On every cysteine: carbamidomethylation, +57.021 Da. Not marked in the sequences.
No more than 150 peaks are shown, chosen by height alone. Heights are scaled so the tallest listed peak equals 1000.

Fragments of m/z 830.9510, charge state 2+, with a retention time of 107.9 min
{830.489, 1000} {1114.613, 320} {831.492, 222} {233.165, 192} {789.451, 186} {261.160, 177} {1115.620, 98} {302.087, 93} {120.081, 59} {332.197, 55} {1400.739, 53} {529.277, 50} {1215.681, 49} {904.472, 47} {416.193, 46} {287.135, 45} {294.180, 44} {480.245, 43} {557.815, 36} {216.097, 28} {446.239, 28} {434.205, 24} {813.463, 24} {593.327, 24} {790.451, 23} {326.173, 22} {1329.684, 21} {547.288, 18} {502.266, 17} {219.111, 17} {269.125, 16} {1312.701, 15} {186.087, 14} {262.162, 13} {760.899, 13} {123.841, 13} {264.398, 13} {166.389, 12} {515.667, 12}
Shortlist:
1. IFANTPLDPVLGEFK, 99%
Theoretical neutral mass: 1659.8872 Da; Mass error: +0.1 ppm; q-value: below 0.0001; From protein: Probable succinyl-diaminopimelate desuccinylase (BSQ49_02210, A0A3Q8CB98); Position in protein: 212-226; Species: Liquorilactobacillus hordei; Observed mass: 1659.887 Da; Order taken from the database: I1-F2, P6-L7, P9-V10, G12-E13, F14-K15
Interpreted peaks: 294.180 is y2, 480.245 is y4, 593.327 is y5, 789.451 is y7, 904.472 is y8, 1114.613 is y10, 557.815 is y10(2+), 1400.739 is y13, 261.160 is b2, 332.197 is b3, 446.239 is b4, 547.288 is b5, 529.277 is b5-18, 233.165 is a2, 186.087 is internal AN, 216.097 is internal NT, 219.111 is internal FA, 269.125 is internal ANT-18, 287.135 is internal ANT, 326.173 is internal PLD, 434.205 is internal FANT, 120.081 is F immonium, 262.162 is b2 M+1, 790.451 is y7 M+1, 1115.620 is y10 M+1

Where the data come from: Conditions of this sample: organism: Liquorilactobacillus hordei; strain: TMW 1.1822; material: whole culture cells; treatment: none (single culture); time: 10 hour; medium: water kefir medium. Peptides were produced with trypsin as the protease. The instrument in this experiment was Q Exactive HF; ions were fragmented by HCD.